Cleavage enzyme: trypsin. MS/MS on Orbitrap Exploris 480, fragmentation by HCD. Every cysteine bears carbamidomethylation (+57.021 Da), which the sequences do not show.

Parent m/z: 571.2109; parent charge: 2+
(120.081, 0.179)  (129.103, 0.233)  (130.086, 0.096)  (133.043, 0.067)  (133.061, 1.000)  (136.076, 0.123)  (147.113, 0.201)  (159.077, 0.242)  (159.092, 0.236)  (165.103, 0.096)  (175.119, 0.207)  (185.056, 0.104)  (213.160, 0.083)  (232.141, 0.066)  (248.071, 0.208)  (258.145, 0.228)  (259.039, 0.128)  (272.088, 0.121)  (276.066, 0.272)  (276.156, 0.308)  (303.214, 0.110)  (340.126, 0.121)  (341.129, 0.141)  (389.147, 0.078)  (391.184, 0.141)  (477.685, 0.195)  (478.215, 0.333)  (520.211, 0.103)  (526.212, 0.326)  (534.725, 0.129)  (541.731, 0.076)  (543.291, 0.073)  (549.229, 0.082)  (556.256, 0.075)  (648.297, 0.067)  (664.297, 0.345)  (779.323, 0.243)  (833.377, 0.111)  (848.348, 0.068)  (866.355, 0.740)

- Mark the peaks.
  129.103 [y1-H2O], 130.086 [y1-NH3], 133.043 [immonium C(cam)], 147.113 [y1], 159.092 [immonium W], 248.071 [a2], 258.145 [y2-H2O], 276.066 [b2], 276.156 [y2], 389.147 [SDW internal], 391.184 [y3], 478.215 [y4], 664.297 [y5], 779.323 [y6], 848.348 [y7-H2O], 866.355 [y7]

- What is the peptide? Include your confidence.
  DCSDWSDEK
Conf.: 0.99

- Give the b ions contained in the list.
  b2.